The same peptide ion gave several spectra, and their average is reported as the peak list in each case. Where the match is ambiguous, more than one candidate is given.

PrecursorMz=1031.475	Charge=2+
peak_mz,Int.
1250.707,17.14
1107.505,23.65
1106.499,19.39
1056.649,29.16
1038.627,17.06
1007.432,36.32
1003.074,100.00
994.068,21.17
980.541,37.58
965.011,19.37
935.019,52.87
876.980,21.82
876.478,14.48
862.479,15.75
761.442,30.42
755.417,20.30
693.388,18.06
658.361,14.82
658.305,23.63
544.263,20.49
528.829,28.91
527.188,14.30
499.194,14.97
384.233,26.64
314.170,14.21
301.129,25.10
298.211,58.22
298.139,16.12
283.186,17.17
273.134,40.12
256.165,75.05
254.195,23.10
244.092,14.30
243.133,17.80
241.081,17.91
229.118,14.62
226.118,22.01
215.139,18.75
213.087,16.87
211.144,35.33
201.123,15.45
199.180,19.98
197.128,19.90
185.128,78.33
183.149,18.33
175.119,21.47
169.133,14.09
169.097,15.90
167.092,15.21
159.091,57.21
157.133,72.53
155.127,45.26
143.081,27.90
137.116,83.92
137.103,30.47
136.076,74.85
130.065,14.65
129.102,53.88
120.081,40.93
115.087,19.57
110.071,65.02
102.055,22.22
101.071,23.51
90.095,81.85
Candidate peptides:
1. AIEENGGWVVGYENC(cam)TGAK(+8), very strong
Explained intensity: 36%
Source protein: Putative dehydratase subunit YjiM (yjiM, P39384)
Fragment matches:
immonium E: 102.055
immonium Y: 136.076
y1-H2O: 137.116
y1: 155.127
a2: 157.133
immonium W: 159.091
b2: 185.128
internal VVG: 256.165
y3: 283.186
internal GGW: 301.129
b3: 314.170
y4: 384.233
y5: 544.263
y6: 658.305
y9: 1007.432
y10: 1106.499
y10 13C: 1107.505

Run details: Derived from Escherichia coli. How were the ions fragmented? By HCD.